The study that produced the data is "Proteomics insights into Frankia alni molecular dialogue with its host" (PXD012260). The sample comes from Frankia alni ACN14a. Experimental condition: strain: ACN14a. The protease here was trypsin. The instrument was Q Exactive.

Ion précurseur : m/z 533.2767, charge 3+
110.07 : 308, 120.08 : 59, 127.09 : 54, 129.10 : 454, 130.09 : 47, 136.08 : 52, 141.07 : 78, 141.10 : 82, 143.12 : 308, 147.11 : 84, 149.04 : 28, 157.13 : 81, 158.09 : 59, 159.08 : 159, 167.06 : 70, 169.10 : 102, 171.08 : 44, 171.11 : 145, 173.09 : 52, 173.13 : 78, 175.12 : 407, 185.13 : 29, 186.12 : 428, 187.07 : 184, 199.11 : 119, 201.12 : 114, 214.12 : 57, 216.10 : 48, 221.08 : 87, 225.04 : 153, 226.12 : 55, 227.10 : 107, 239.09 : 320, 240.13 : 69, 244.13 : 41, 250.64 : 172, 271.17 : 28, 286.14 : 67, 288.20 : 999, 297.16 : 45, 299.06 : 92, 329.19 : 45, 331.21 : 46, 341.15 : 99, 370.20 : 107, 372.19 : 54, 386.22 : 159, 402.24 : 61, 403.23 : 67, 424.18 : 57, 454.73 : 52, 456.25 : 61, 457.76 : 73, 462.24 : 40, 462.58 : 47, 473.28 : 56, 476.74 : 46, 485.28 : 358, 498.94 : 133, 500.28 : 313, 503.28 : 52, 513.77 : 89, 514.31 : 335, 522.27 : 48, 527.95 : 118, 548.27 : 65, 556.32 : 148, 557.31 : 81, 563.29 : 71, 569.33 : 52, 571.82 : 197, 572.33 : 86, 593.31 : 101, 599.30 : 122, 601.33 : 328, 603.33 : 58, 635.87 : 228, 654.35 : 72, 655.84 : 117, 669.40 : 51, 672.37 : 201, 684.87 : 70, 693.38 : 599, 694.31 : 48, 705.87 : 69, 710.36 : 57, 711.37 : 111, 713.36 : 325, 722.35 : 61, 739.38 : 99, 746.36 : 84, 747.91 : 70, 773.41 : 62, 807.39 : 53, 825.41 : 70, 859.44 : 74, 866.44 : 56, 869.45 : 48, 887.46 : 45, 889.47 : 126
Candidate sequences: {"GKADLPENTATPDIR": 0.99}
Mods: none
Molecular formula: C67H112N20O25
Calculated mass: 1596.8107 Da
Mass error: -1.5 ppm
Intensity explained: 33%
Bond coverage: 11 of 14
Taxon: Frankia alni
Neutral mass: 1596.808 Da
Order not fixed by the main ion series: G1-K2, A3-D4, P6-E7
Interpreted peaks: 120.08 (b3-H2O^2) | 158.09 (y1-NH3) | 169.10 (b2-NH3) | 175.12 (y1) | 186.12 (b2) | 240.13 (b3-NH3) | 250.64 (y4^2) | 271.17 (y2-NH3) | 288.20 (y2) | 341.15 (int. PEN) | 372.19 (b4) | 403.23 (y3) | 454.73 (b9-H2O^2) | 485.28 (b5) | 500.28 (y4) | 548.27 (y10-H2O^2) | 601.33 (y5) | 672.37 (y6) | 711.37 (b7) | 773.41 (y7) | 825.41 (b8) | 869.45 (y8-H2O) | 887.46 (y8)